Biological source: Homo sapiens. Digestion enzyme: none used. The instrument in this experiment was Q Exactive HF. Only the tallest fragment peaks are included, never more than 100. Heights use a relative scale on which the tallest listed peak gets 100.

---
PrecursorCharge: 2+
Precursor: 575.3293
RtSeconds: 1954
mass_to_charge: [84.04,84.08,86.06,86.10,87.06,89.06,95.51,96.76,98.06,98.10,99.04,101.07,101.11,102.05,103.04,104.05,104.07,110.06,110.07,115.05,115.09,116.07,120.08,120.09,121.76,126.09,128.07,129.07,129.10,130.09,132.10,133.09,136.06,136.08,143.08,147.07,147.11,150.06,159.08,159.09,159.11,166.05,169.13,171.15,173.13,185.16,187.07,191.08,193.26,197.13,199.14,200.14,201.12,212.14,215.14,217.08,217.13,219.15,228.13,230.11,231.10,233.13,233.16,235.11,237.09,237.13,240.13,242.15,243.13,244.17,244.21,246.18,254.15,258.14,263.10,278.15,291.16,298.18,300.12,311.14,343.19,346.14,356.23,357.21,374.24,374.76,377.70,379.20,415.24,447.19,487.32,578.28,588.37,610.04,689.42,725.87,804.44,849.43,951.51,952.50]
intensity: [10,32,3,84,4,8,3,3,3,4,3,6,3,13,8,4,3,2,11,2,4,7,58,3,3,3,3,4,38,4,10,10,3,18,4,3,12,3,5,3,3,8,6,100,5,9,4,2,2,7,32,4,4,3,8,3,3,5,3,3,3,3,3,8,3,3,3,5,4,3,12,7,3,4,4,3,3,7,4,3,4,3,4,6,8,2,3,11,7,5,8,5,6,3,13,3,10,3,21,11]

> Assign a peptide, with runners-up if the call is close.
VVFDTTLQVK
ID confidence: 0.99
Other possibilities: none

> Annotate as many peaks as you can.
  147.11 y1+ +K
  246.18 y2+ +V
  374.24 y3+ +Q
  487.32 y4+ +L
  588.37 y5+ +T
  689.42 y6+ +T
  804.44 y7+ +D
  951.51 y8+ +F
  199.14 b2+ +VV
  129.10 y1-H2O+
  130.09 y1-NH3+
  356.23 y3-H2O+
  357.21 y3-NH3+
  171.15 a2+
  197.13 TL-H2O internal
  200.14 QV-CO internal
  215.14 TL internal
  217.08 DT internal
  228.13 QV internal
  235.11 FD-CO internal
  242.15 LQ internal
  263.10 FD internal
  343.19 TLQ internal
  84.04 imm(Q-NH3)
  84.08 imm(K-NH3)
  86.10 imm(L/I)
  101.07 imm(Q)
  101.11 imm(K)
  120.08 imm(F)

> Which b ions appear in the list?
b2.

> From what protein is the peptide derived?
5'-AMP-activated protein kinase subunit gamma-2 (PRKAG2, Q9UGJ0), residues 281 to 290.

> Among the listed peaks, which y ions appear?
y1, y2, y3, y4, y5, y6, y7 and y8.